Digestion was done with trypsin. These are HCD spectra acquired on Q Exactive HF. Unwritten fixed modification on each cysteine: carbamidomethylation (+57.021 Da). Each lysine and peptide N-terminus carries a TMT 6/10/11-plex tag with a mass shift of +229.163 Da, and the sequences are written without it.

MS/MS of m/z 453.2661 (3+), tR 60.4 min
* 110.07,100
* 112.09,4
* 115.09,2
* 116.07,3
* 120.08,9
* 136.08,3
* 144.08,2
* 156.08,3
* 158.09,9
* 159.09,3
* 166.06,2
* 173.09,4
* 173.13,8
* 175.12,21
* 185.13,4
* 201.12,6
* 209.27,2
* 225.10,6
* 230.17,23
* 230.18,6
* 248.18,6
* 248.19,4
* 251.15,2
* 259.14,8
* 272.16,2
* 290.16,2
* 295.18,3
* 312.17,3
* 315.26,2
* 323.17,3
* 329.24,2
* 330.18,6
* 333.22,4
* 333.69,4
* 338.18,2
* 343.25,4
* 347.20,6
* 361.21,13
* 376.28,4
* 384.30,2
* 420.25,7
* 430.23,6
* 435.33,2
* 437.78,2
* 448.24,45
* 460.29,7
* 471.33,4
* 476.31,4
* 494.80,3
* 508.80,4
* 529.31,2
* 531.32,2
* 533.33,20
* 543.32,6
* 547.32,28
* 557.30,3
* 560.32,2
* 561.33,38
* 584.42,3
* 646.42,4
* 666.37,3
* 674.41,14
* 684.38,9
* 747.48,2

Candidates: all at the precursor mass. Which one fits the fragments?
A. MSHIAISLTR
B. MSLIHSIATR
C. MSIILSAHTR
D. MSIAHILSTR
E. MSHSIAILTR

B, that is, MSLIHSIATR. Count of matched b and y ions: 3 for A, 9 for B, 6 for C, 4 for D and 3 for E.

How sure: almost certain
Fragment assignments: H immonium (110.07); b2 (448.24); b3 (561.33); y5 (547.32); intact tag (230.17); y1 (175.12); a3 (533.33); b4 (674.41); b1 (361.21); y1-NH3 (158.09); y6 (684.38); y2-NH3 (259.14); int(SL-CO) (173.13); y4 (460.29); a2 (420.25); b3-H2O (543.32); y3-NH3 (330.18); int(HS) (225.10); b2-H2O (430.23); int(SL) (201.12); y3 (347.20); int(IA) (185.13); y6-H2O++ (333.69); a4 (646.42); a1 (333.22); R-NH3 immonium (112.09); int(AT) (173.09); y6-H2O (666.37); int(IH) (251.15); y5-H2O (529.31); int(IHS) (338.18); int(SIA) (272.16)